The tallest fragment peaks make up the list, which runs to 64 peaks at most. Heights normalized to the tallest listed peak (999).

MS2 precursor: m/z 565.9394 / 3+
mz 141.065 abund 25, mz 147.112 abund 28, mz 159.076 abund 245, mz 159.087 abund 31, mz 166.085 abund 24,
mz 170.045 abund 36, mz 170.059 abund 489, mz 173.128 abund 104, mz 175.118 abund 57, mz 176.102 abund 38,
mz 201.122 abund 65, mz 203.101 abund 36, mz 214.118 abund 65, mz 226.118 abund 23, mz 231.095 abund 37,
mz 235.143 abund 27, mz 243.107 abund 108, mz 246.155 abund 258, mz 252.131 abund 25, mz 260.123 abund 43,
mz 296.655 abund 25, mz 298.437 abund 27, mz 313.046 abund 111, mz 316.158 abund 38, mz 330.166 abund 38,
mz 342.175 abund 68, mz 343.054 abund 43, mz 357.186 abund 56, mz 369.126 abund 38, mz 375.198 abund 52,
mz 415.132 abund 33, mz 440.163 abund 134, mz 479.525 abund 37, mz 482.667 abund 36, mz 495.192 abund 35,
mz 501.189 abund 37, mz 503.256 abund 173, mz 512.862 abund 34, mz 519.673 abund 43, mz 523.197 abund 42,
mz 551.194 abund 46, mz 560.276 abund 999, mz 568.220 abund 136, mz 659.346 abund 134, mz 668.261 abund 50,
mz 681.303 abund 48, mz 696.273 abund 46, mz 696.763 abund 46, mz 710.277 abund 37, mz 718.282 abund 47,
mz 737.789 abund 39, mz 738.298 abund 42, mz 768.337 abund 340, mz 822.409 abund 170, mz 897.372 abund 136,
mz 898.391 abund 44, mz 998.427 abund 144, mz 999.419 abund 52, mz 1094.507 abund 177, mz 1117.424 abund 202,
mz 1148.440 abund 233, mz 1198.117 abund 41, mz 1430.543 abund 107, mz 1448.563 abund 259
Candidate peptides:
1) VNQIGSVTESLQAC(+119.00)K - highly likely, 90%
Chemical formula: C68H118N20O26S2
Theoretical neutral mass: 1694.7968 Da
Precursor error: -0.2 ppm
Share of listed intensity explained: 18%
Bonds covered: 10 of 14
Neutral mass: 1694.796 Da
Ions assigned: 147.112 = y1 | 214.118 = b2 | 342.175 = b3 | 369.126 = y2 | 440.163 = y3 | 551.194 = y4-NH3 | 568.220 = y4 | 681.303 = y5 | 768.337 = y6 | 897.372 = y7 | 998.427 = y8

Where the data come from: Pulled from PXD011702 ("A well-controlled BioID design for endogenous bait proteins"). The sample derives from Homo sapiens. Conditions of this sample: strain: HCT116; material: cells; treatment: doxorubicin and biotin; dose: doxorubicin 1 µM; biotin 50 µM; time: 24 h; medium: McCoy's 5A with dialyzed FBS; extract: streptavidin enrichment of biotinylated proteins. Protease: trypsin. What were the spectra measured on? Q Exactive. Processing: isotope clusters collapsed and converted to charge 1; other peaks left as measured.